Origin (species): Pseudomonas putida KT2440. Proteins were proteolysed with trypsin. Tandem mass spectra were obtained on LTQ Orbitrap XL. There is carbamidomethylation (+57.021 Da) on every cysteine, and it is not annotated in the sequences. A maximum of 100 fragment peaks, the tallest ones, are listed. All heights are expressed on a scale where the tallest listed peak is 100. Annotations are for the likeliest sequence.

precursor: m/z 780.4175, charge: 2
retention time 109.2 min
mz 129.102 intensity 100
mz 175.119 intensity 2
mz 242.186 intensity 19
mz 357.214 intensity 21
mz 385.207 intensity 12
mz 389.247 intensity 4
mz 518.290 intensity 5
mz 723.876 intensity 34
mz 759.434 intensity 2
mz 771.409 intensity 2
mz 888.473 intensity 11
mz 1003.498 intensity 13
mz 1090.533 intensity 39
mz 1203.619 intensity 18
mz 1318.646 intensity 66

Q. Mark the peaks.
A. 175.119 is y1 +R; 389.247 is y3 +TL; 518.290 is y4 +E; 759.434 is y6 +QI; 888.473 is y7 +E; 1003.498 is y8 +D; 1090.533 is y9 +S; 1203.619 is y10 +L; 1318.646 is y11 +D; 723.876 is y12^2 +K; 242.186 is b2 +IK; 357.214 is b3 +D; 771.409 is parent-H2O^2

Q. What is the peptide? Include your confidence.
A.
- IKDLSDEQIETLR (prob. 99%)

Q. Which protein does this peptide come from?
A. Small ribosomal subunit protein uS13 (rpsM, Q88QL3), residues 45 to 57.